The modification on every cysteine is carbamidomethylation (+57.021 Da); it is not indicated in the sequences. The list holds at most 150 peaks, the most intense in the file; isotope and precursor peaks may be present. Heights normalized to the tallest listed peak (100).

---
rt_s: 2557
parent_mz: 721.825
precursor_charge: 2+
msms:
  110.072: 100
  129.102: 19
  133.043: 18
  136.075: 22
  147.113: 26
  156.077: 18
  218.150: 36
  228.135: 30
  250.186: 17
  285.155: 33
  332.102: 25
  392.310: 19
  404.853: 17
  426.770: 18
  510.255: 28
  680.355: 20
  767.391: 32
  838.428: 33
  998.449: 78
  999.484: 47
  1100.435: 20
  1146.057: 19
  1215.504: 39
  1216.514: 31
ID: LNGCCASGLYEAK [99%]
Modifications: only the fixed ones; Elemental formula: C59H95N17O21S2; Calculated mass: 1441.6330 Da; Backbone bonds with an ion: 9 of 12; Measured neutral mass: 1441.635 Da; Residues the ladder does not order: L1-N2, G8-L9, Y10-E11
Fragment ions:
m/z 129.102: y1-H2O
m/z 133.043: imm. C(cam)
m/z 136.075: imm. Y
m/z 147.113: y1
m/z 218.150: y2
m/z 228.135: b2
m/z 285.155: b3
m/z 332.102: internal NGC
m/z 510.255: y4
m/z 680.355: y6
m/z 767.391: y7
m/z 838.428: y8
m/z 998.449: y9
m/z 1215.504: y11
m/z 1216.514: y11 M+1

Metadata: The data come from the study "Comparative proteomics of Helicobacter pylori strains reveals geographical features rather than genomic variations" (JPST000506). Conditions of this sample: organism: Helicobacter pylori. Digestion protease: trypsin.